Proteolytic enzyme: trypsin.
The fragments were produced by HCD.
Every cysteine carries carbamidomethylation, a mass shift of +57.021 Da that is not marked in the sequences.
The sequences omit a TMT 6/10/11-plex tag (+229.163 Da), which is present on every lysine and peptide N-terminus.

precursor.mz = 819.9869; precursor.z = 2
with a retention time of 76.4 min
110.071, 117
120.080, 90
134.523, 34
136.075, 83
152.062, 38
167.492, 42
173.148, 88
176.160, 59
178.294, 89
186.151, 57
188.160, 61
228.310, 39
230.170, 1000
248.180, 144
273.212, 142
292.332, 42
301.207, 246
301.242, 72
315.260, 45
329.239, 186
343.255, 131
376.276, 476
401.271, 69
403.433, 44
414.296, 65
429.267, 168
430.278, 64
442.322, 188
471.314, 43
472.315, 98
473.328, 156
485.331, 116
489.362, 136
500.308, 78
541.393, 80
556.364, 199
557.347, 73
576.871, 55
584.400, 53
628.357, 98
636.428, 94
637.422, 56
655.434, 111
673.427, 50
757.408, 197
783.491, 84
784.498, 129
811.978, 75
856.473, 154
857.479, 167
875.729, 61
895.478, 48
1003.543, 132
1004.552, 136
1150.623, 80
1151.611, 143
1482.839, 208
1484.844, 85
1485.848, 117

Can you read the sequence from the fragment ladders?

The precursor ion (m/z 819.9869, charge 2+) has a neutral mass of 1637.959 Da.

y ladder as read from the C-terminus, with water plus a proton (19.018) as the base:
y1 376.276: +357.258 = K(+229.16)
y2 489.362: +113.086 = L/I
y3 636.428: +147.066 = F
y4 783.491: +147.063 = F
Gap between the last y ion and the whole peptide (MH+): 855.48 = a gap, left open

The b-ion series, read from the N-terminus, with a start of 1.007 (one proton):
b1 301.207: +300.200 = A with the terminal +229.16
b2 429.267: +128.060 = Q
b3 500.308: +71.041 = A
b4 628.357: +128.049 = Q
b5 757.408: +129.051 = E
b6 856.473: +99.065 = V
b7 1003.543: +147.070 = F
b8 1150.623: +147.080 = F
From the last b ion to the whole peptide (MH+ - H2O): 470.33 = a gap that fits K(+229.16) + L/I (order open)

AQAQEVFFLK, calculated mass 1637.955 Da, is the peptide that was matched. Caveat: nothing in these steps tells L from I.

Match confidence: 99%
Explained peaks: 376.276 -> y1 | 489.362 -> y2 | 636.428 -> y3 | 783.491 -> y4 | 301.207 -> b1 | 429.267 -> b2 | 500.308 -> b3 | 628.357 -> b4 | 757.408 -> b5 | 856.473 -> b6 | 1003.543 -> b7 | 1150.623 -> b8 | 273.212 -> a1 | 401.271 -> a2 | 472.315 -> a3 | 120.080 -> F immonium | 230.170 -> intact tag | 857.479 -> b6 iso1 | 1004.552 -> b7 iso1